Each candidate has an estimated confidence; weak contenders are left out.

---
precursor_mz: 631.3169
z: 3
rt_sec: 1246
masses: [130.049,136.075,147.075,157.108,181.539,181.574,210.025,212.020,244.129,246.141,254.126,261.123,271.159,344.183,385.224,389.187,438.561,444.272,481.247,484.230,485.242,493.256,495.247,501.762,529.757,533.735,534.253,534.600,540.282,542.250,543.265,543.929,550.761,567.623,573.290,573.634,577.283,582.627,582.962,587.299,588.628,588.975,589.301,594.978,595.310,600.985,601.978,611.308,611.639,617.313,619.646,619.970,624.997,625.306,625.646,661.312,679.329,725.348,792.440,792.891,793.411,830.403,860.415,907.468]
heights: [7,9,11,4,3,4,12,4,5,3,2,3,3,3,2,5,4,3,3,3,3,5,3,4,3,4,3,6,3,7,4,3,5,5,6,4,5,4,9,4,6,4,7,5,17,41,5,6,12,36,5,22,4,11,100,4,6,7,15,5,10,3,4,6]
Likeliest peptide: RNRC[+57.0215]QNRDVRQYVQ 0.90
Mods: carbamidomethylation on C4
Chemical formula: C75H126N32O24S
Theoretical neutral mass: 1890.9343 Da
Intensity explained: 36%
Protein's organism: Homo sapiens
Neutral mass: 1890.929 Da
What each peak is: y1-NH3 (130.05), Y immonium (136.08), y1 (147.08), y2 (246.14), b2-NH3 (254.13), b7++ (493.26), b8-NH3++ (542.25), b8++ (550.76), y9++ (589.30), parent-H2O+++ (625.31), parent-NH3+++ (625.65), y6 (792.44), y7 (907.47)

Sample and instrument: The sample was prepared from Homo sapiens. Conditions of this sample: material: tear fluid; extract: endogenous peptides (10 kDa filtrate). These peptides were analyzed without prior protease digestion. For these measurements the instrument was Orbitrap Eclipse and fragmentation was done by HCD.